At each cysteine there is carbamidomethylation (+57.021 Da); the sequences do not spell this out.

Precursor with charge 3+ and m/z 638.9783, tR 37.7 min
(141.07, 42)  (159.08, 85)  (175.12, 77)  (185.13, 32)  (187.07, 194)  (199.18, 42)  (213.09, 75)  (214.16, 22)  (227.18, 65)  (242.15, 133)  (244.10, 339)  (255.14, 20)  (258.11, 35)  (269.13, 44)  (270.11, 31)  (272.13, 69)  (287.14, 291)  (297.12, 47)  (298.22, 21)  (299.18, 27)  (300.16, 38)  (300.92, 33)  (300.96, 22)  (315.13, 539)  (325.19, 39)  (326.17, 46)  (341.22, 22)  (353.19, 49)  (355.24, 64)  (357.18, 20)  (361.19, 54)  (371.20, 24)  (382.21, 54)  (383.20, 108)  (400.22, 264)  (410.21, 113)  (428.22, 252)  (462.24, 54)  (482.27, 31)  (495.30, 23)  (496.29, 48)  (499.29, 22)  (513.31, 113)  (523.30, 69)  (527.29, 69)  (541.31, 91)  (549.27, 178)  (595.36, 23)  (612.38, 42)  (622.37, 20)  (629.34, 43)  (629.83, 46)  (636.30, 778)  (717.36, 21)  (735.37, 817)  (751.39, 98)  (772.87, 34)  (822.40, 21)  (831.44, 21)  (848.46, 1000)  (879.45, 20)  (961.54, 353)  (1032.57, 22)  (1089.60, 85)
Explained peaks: {"y1 +R": 175.12, "y6": 751.39, "y7 +Q": 879.45, "y13++": 772.87, "y14++ +V": 822.40, "b3 +GDV": 272.13, "b4 +V": 371.20, "b4-H2O": 353.19}
Sequences that fit:
1. GDVVSSTFDQQPENHVR | 90%
Calculated mass: 1913.8868 Da | Precursor error: +13.7 ppm | Protein's organism: Carnobacterium maltaromaticum | Measured neutral mass: 1913.913 Da | Order not shown by the fragments: G1-V3, S5-Q10, P12-V16

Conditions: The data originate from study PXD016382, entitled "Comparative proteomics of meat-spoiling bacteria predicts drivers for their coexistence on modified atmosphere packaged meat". Recorded for this sample: material: bacterial cells; medium: meat simulation medium; time: exponential growth phase. Protein digestion was performed with trypsin. MS/MS on Q Exactive HF-X, fragmentation by HCD.